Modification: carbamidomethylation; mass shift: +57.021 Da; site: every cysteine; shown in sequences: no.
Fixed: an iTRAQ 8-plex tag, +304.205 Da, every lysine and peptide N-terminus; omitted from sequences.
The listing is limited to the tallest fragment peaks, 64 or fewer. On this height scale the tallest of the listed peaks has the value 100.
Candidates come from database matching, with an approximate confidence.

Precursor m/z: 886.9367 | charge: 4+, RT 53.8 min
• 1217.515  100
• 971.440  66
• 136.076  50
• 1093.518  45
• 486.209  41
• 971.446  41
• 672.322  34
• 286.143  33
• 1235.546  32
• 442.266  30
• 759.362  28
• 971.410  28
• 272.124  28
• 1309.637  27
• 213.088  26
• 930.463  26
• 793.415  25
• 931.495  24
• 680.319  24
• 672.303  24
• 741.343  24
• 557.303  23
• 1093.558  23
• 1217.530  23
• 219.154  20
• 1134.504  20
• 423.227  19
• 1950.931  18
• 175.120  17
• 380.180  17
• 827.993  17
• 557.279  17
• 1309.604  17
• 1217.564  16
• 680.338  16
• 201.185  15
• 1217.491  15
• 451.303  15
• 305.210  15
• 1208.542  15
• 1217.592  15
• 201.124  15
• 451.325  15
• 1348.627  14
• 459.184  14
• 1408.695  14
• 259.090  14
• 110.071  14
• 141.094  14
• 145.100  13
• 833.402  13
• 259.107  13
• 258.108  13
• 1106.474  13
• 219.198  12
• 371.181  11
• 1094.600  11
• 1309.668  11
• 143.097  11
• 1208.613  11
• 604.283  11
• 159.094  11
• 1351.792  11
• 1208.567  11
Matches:
* HDDSPDYTIFVGDLAADVTDYHLQETFR - 0.99
PTMs: only the fixed ones | Molecular formula: C151[13C]7H230N39[15N]O53 | Theoretical neutral mass: 3543.6737 Da | Precursor error: +12.4 ppm | Bond coverage: 19 of 27 | From protein: RRM domain-containing protein (Ahy_A01g000809, A0A445ELG4) | Precursor neutral mass: 3543.718 Da
Fragment annotation: 110.071 = Imm-H, 136.076 = Imm-Y, 175.120 = y1, 201.124 = int VT, 213.088 = int PD, 258.108 = int QE, 272.124 = int VGD, 305.210 = tag ion, 371.181 = b4-H2O++, 380.180 = b4++, 423.227 = y3, 442.266 = b1, 557.303 = b2, 672.322 = b3, 680.338 = y5, 741.343 = b4-H2O, 759.362 = b4, 793.415 = y6, 833.402 = y14++, 930.463 = y7, 971.440 = b6, 1093.558 = y8, 1134.504 = b7, 1208.567 = y9, 1217.530 = b8-H2O, 1217.564 = b20-H2O++, 1235.546 = b8, 1309.604 = y10, 1348.627 = b9, 1408.695 = y11, 1950.931 = b15

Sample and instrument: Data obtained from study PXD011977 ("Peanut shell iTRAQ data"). Sample organism: Arachis hypogaea. Recorded for this sample: run type: fraction series; material: shell; extract: high-pH reversed-phase peptide fraction; itraq channels: mixed treatment conditions. Enzymatic digestion was performed using trypsin. MS/MS acquired on TripleTOF 5600.